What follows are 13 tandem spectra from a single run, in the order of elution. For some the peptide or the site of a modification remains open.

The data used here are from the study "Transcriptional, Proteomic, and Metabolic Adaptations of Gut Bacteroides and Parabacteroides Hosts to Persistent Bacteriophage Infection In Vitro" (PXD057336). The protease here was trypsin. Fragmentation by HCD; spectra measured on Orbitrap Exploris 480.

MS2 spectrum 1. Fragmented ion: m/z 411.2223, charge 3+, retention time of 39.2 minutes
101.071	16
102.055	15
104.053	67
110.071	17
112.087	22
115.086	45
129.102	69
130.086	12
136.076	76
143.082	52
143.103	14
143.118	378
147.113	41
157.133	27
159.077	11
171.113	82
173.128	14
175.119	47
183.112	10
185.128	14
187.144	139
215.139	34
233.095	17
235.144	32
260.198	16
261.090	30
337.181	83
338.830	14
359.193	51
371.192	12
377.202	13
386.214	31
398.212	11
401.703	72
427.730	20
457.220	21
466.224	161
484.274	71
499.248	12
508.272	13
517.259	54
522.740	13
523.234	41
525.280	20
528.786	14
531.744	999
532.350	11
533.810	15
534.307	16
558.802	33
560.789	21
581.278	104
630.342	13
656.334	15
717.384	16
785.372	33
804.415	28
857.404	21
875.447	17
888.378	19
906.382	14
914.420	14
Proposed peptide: ASVTGSVASLQ[-17.0265]TK
ID confidence: 35%
Competing matches: TIANQRSWQK - 5%
Another sequence also explains some of the peaks.
Peak identities (best match): 147.113: y1 +K, 630.342: y6, 159.077: b2 +AS, 359.193: b4 +VT, 129.102: y1-H2O, 130.086: y1-NH3, 528.786: y11-NH3(2+)

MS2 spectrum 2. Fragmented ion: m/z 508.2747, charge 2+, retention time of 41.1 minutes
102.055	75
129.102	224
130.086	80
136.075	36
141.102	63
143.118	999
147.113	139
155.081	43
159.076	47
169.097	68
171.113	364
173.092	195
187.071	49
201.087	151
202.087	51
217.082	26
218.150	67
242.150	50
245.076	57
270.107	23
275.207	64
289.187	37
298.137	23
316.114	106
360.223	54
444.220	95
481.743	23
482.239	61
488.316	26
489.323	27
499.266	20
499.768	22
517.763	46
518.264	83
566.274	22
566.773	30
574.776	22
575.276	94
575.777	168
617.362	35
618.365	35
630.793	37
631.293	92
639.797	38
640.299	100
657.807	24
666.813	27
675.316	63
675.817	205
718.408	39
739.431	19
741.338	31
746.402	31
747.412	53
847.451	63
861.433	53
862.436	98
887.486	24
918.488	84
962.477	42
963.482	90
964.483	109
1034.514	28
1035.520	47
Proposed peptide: PAETNIDKK
ID confidence: 90%
Peak identities: 147.113: y1 +K, 275.207: y2 +K, 617.362: y5 +NID, 718.408: y6 +T, 847.451: y7 +E, 918.488: y8 +A, 169.097: b2 +PA, 298.137: b3 +E, 741.338: b7, 129.102: y1-H2O, 130.086: y1-NH3, 141.102: a2, 499.266: precursor-H2O(2+), 102.055: imm. E, 499.768: precursor-H2O(2+) 13C

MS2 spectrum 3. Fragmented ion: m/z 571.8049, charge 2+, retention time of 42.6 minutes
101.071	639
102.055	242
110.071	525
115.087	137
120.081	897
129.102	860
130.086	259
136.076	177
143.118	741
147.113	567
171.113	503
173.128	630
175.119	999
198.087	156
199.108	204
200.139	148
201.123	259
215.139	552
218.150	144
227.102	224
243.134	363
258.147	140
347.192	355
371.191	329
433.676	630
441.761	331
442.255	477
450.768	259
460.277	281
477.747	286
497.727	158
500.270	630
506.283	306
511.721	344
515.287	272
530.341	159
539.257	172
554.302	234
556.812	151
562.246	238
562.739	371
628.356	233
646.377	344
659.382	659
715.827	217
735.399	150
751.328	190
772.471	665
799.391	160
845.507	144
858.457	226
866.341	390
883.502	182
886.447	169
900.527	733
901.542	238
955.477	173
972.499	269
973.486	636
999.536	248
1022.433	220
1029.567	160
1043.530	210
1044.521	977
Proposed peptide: VANET[-18.0106]SVIAEK
ID confidence: 50%
Competing matches: VANE[-18.0106]TSVIAEK - 30%; VANETS[-18.0106]VIAEK - 5%
The peaks do not settle the modification site.
Peak identities (best match): 147.113: y1 +K, 347.192: y3 +AE, 460.277: y4 +I, 646.377: y6 +SV, 858.457: y8 +ET[-18.0106], 972.499: y9 +N, 1043.530: y10 +A, 171.113: b2 +VA, 129.102: y1-H2O, 130.086: y1-NH3, 258.147: y2-H2O, 955.477: y9-NH3, 477.747: y9-H2O(2+), 143.118: a2, 102.055: imm. E

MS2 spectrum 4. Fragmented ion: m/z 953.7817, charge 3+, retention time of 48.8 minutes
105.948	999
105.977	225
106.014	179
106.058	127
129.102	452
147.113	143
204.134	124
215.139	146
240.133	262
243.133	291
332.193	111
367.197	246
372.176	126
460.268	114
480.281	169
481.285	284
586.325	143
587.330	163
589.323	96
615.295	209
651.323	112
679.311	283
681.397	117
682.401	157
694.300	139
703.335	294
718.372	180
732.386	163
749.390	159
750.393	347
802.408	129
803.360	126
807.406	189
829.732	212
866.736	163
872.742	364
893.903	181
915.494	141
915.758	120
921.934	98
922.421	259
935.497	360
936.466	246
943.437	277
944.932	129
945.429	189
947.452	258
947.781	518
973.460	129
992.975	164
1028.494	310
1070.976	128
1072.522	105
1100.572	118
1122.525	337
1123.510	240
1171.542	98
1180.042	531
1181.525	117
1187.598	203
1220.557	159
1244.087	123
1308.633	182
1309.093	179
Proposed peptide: LEEKDGMAVVSVQDHGC[+57.0215]GIDEEGQKK via the M+1 peak
ID confidence: 99%
Peak identities: 147.113: y1 +K, 589.323: y5, 718.372: y6 +E, 1220.557: y11, 679.311: y12(2+) +H, 893.903: y16(2+), 943.437: y17(2+) +V, 992.975: y18(2+) +V, 1028.494: y19(2+) +A, 1122.525: y21(2+) +GM, 1180.042: y22(2+) +D, 1244.087: y23(2+) +K, 872.742: y24(3+) +E, 915.758: y25(3+) +E, 243.133: b2 +LE, 372.176: b3 +E, 615.295: b5 +KD, 803.360: b7 +GM, 973.460: b9 +AV, 1072.522: b10 +V, 1070.976: b20(2+), 129.102: y1-H2O, 215.139: a2, 947.452: precursor-H2O(3+), 947.781: precursor-NH3(3+)

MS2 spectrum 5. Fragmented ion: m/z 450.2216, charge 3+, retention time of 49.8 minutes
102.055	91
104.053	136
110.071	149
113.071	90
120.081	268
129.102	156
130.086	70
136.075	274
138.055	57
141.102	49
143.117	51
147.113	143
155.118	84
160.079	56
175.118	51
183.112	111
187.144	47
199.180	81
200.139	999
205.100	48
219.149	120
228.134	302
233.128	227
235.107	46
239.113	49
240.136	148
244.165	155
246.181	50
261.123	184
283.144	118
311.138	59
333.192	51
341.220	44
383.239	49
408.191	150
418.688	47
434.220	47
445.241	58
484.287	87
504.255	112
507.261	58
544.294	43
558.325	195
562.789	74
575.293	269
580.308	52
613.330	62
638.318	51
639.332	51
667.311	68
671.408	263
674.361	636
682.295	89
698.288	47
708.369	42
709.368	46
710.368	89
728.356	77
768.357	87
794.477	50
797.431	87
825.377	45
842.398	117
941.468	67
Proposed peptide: PYFVNDETHVK
ID confidence: 99%
Peak identities: 147.113: y1 +K, 246.181: y2 +V, 383.239: y3 +H, 484.287: y4 +T, 613.330: y5 +E, 728.356: y6 +D, 842.398: y7 +N, 941.468: y8 +V, 261.123: b2 +PY, 408.191: b3 +F, 507.261: b4 +V, 129.102: y1-H2O, 130.086: y1-NH3, 825.377: y7-NH3, 233.128: a2, 102.055: imm. E, 110.071: imm. H, 120.081: imm. F, 136.075: imm. Y

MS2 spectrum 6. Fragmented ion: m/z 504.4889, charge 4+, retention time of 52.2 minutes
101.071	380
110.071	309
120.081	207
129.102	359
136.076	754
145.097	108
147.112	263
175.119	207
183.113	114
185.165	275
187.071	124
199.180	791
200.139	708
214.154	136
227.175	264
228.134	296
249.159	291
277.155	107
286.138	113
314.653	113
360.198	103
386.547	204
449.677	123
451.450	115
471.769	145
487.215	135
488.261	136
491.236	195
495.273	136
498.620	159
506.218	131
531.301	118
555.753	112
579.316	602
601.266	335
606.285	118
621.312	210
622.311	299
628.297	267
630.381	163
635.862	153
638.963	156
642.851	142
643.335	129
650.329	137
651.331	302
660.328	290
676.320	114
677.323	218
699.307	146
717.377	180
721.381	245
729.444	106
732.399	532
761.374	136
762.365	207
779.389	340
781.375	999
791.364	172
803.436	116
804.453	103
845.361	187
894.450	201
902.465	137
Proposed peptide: VLHRDDMENIYHMANR via the M+1 peak
ID confidence: 95%
Peak identities: 175.119: y1 +R, 360.198: y3 +AN, 491.236: y4 +M, 628.297: y5 +H, 314.653: y5(2+), 791.364: y6 +Y, 601.266: y14(3+), 638.963: y15(3+) +L, 555.753: b9(2+), 185.165: a2, 110.071: imm. H, 136.076: imm. Y

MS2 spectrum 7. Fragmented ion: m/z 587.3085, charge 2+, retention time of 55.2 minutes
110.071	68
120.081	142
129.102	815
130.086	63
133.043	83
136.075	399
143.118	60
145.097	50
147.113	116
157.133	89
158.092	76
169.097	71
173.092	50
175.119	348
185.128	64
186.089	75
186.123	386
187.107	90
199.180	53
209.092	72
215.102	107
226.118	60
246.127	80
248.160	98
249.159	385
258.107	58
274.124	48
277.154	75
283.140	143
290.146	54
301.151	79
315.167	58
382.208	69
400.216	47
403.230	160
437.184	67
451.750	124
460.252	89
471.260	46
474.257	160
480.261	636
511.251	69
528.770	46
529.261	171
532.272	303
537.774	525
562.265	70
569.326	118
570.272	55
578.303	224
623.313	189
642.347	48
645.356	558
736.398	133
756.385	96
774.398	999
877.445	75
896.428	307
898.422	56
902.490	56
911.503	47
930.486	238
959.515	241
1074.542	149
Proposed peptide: VDGKEIEIDR
ID confidence: 99%
Peak identities: 175.119: y1 +R, 290.146: y2 +D, 403.230: y3 +I, 532.272: y4 +E, 645.356: y5 +I, 774.398: y6 +E, 902.490: y7 +K, 451.750: y7(2+), 959.515: y8 +G, 480.261: y8(2+), 1074.542: y9 +D, 537.774: y9(2+), 215.102: b2 +VD, 400.216: b4 +GK, 529.261: b5 +E, 642.347: b6 +I, 158.092: y1-NH3, 756.385: y6-H2O, 471.260: y8-H2O(2+), 528.770: y9-H2O(2+), 382.208: b4-H2O, 511.251: b5-H2O, 187.107: a2, 578.303: precursor-H2O(2+), 186.123: internal GK, 301.151: internal DGK, 315.167: internal GKE

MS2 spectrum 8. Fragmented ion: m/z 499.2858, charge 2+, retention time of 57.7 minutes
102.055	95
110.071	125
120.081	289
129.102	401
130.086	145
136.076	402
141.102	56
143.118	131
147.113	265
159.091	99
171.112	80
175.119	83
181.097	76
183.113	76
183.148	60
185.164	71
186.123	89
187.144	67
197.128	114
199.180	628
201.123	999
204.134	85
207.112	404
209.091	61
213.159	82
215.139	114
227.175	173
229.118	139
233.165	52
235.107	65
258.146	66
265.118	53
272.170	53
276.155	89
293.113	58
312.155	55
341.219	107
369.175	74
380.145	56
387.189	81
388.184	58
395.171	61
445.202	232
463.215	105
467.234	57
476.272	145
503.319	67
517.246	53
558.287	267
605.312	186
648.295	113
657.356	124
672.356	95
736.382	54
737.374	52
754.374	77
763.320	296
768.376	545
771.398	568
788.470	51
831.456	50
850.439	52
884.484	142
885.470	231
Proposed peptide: IINVLGSD[-18.0106]GK
ID confidence: 50%
Competing matches: IINVLGS[-18.0106]DGK - 35%
The peaks do not settle the modification site.
Peak identities (best match): 147.113: y1 +K, 204.134: y2 +G, 388.184: y4 +SD[-18.0106], 445.202: y5 +G, 558.287: y6 +L, 657.356: y7 +V, 771.398: y8 +N, 884.484: y9 +I, 227.175: b2 +II, 341.219: b3 +N, 129.102: y1-H2O, 130.086: y1-NH3, 186.123: y2-H2O, 754.374: y8-NH3, 199.180: a2, 258.146: internal LGS

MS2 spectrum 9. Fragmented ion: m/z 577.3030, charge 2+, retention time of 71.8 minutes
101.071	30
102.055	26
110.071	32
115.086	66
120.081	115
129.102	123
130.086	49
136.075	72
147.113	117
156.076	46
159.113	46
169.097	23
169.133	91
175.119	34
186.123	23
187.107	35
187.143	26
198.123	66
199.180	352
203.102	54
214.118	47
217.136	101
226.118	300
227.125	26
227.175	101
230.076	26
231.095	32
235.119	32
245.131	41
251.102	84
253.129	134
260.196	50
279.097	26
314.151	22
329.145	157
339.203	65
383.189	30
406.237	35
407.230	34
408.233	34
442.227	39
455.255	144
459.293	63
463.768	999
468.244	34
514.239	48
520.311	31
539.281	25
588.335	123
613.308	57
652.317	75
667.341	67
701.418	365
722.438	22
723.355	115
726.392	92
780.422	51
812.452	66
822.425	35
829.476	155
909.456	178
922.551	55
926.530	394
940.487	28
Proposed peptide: VNDVLVFNPH
ID confidence: 90%
Peak identities: 156.076: y1 +H, 253.129: y2 +P, 514.239: y4 +FN, 613.308: y5 +V, 726.392: y6 +L, 940.487: y8 +DV, 214.118: b2 +VN, 329.145: b3 +D, 235.119: y2-H2O, 186.123: a2, 110.071: imm. H, 120.081: imm. F

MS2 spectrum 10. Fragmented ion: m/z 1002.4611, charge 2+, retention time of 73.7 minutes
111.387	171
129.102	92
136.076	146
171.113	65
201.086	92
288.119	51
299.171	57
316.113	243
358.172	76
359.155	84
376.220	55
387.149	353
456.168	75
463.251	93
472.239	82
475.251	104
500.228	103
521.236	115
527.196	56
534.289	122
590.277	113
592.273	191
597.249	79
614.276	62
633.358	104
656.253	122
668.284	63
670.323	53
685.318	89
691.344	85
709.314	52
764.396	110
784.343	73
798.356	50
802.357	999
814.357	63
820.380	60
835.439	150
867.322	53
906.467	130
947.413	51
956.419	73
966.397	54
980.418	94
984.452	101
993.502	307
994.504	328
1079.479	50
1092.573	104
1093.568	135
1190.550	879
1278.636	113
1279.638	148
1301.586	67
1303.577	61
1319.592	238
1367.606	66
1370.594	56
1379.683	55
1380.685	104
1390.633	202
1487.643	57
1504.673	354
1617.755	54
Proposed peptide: AEDAINAEPLC[+57.0215]EVAYN[-17.0265]NK
ID confidence: 35%
Competing matches: AEDAINAEPLC[+57.0215]EVAYNN[-17.0265]K - 35%
The peaks do not settle the modification site.
Peak identities (best match): 358.172: y3 +N[-17.0265]NK, 521.236: y4 +Y, 592.273: y5 +A, 691.344: y6 +V, 820.380: y7 +E, 980.418: y8 +C[+57.0215], 1190.550: y10 +PL, 1319.592: y11 +E, 1390.633: y12 +A, 1504.673: y13 +N, 1617.755: y14 +I, 201.086: b2 +AE, 316.113: b3 +D, 387.149: b4 +A, 500.228: b5 +I, 614.276: b6 +N, 685.318: b7 +A, 814.357: b8 +E, 129.102: y1-H2O, 1301.586: y11-H2O, 1487.643: y13-NH3, 597.249: b6-NH3, 668.284: b7-NH3, 288.119: a3, 359.155: a4, 472.239: a5, 171.113: internal VA, 299.171: internal AIN, 670.323: internal PLC[+57.0215]EVA, 136.076: imm. Y

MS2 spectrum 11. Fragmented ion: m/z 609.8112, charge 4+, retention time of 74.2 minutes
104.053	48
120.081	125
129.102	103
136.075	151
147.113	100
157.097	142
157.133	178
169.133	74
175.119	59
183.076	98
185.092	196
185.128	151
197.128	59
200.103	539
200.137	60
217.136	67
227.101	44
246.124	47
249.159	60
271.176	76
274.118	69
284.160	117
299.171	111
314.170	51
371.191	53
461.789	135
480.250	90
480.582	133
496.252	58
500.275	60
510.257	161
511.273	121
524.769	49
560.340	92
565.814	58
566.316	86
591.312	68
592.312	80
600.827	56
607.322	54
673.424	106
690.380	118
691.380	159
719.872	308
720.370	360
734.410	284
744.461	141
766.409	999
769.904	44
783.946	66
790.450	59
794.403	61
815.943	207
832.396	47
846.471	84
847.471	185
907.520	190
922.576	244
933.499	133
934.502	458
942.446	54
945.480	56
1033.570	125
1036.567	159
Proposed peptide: MDNDIPLVVPEVN[+0.9840]AADAKDRPR
ID confidence: 55%
Peak identities: 175.119: y1 +R, 500.275: y9(2+), 607.322: y11(2+) +VN[+0.9840], 720.370: y13(2+) +PE, 480.582: y13(3+), 769.904: y14(2+) +V, 104.053: imm. M

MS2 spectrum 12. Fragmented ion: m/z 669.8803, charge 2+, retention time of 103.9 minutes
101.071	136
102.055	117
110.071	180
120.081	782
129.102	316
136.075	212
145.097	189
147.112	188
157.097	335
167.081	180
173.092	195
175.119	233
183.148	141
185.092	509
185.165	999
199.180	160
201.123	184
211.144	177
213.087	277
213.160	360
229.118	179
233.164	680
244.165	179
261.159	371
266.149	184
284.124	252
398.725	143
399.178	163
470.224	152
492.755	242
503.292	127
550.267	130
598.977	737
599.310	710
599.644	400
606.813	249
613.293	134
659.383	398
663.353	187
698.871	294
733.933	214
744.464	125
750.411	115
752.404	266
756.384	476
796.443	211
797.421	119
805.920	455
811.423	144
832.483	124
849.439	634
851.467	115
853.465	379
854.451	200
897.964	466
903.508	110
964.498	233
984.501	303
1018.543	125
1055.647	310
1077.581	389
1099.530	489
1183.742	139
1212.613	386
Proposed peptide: PDAPTLLETLIR
ID confidence: 40%
Peak identities: 175.119: y1 +R, 744.464: y6, 1055.647: y9 +PTL, 213.087: b2 +PD, 284.124: b3 +A, 185.092: a2, 102.055: imm. E

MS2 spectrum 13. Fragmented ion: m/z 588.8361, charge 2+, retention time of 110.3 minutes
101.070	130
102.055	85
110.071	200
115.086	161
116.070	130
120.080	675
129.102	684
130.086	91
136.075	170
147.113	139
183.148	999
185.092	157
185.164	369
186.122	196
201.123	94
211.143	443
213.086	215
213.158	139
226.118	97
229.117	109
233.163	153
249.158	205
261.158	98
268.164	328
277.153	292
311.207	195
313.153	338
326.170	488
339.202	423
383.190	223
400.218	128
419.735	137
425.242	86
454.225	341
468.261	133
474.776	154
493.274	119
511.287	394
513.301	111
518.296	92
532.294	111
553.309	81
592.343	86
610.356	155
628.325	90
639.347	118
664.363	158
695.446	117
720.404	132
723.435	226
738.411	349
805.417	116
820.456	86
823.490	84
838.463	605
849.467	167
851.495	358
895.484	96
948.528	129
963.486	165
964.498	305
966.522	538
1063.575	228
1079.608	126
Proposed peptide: VIDPLGAPLD[-18.0106]GK
ID confidence: 35%
Peak identities: 147.113: y1 +K, 511.287: y5, 639.347: y7 +GA, 849.467: y9 +PL, 964.498: y10 +D, 213.158: b2 +VI, 425.242: b4 +DP, 129.102: y1-H2O, 130.086: y1-NH3, 186.122: y2-H2O, 493.274: y5-H2O, 185.164: a2